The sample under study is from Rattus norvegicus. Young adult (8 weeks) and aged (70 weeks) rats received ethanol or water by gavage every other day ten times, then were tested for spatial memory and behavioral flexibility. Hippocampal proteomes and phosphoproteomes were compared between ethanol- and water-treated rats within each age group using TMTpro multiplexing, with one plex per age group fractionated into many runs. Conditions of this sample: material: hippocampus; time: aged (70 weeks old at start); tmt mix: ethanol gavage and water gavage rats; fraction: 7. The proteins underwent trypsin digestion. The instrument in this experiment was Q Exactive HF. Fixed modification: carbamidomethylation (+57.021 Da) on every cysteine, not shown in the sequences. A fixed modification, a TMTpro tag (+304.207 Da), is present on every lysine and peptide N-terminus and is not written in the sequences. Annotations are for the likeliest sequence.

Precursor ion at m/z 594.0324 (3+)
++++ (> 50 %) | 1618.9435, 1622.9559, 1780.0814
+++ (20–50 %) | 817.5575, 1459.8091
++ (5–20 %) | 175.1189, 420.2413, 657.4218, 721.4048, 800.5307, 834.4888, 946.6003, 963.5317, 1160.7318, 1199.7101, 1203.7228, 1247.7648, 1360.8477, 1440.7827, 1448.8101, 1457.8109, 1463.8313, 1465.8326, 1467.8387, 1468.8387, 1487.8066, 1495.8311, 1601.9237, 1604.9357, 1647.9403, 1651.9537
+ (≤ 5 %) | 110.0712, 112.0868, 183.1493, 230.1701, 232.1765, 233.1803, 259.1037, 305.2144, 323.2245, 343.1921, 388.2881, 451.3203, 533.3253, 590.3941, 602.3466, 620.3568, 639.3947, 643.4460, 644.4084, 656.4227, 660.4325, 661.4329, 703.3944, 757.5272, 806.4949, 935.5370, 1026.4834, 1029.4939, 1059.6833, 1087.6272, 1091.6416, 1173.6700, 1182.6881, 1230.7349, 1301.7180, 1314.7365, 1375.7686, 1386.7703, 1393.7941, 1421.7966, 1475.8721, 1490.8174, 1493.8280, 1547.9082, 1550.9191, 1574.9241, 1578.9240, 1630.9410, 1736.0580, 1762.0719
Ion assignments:
m/z 175.1189: y1
m/z 817.5575: y4
m/z 946.6003: y5
m/z 1059.6833: y6
m/z 1160.7318: y7
m/z 1247.7648: y8
m/z 1360.8477: y9
m/z 420.2413: b1
m/z 533.3253: b2
m/z 620.3568: b3
m/z 721.4048: b4
m/z 834.4888: b5
m/z 963.5317: b6
m/z 1173.6700: b8
m/z 590.3941: y2-17
m/z 800.5307: y4-17
m/z 1230.7349: y8-17
m/z 602.3466: b3-18
m/z 703.3944: b4-18
m/z 806.4949: a5
m/z 935.5370: a6
m/z 1780.0814: precursor
m/z 643.4460: internal PLK
m/z 112.0868: imm R-17
m/z 305.2144: cleaved tag
Likeliest peptide: DISTLEPLKR, probability 0.99
Formula: C67[13C]14H140N16[15N]4O23
Theoretical neutral mass: 1779.0751 Da
Bonds covered: 8 of 9
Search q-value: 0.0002